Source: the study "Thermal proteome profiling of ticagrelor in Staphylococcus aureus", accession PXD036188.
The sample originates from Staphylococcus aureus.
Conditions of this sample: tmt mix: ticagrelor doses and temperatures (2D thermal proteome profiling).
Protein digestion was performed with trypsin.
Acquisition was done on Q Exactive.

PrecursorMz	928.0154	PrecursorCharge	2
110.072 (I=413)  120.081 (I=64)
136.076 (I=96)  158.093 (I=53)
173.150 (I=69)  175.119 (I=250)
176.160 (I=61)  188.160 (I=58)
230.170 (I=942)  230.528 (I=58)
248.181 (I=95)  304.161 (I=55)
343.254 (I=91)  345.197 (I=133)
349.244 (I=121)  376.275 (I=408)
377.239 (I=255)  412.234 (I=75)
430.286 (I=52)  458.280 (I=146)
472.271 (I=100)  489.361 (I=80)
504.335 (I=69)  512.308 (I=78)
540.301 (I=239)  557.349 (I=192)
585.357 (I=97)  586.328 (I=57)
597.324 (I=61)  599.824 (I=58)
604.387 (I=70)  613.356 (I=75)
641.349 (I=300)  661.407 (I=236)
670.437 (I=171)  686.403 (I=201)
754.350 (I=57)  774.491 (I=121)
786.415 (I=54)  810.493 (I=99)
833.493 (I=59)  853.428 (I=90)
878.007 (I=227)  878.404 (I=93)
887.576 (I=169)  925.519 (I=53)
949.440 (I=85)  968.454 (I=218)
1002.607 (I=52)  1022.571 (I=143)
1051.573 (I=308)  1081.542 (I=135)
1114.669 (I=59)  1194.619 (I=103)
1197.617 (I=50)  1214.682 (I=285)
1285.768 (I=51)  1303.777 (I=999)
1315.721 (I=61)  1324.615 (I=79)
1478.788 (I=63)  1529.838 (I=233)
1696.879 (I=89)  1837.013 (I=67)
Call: (tmt)-FYTPDDIIGK(succ)K(tmt)
Match probability: 0.90
Other possibilities: nothing close
Mods: a TMT 6/10/11-plex tag on the N-terminus, succinylation on K10 and a TMT 6/10/11-plex tag on K11
Calculated mass: 1854.0181 Da
Matched intensity: 43%
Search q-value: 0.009
Protein: Methionine--tRNA ligase (metG, P67578)
Species: Staphylococcus aureus
Stretches of unproven order: P4-D5
Peak assignments:
- y1 +K(tmt), 376.275
- y2 +K(succ), 604.387
- y3 +G, 661.407
- y4 +I, 774.491
- y5 +I, 887.576
- y6 +D, 1002.607
- y8 +PD, 1214.682
- y9 +T, 1315.721
- y10 +Y, 1478.788
- b1 +(tmt)-F, 377.239
- b2 +Y, 540.301
- b3 +T, 641.349
- b5 +PD, 853.428
- b6 +D, 968.454
- b7 +I, 1081.542
- b8 +I, 1194.619
- a1, 349.244
- a2, 512.308
- a3, 613.356
- imm F, 120.081
- imm Y, 136.076
- whole tag, 230.170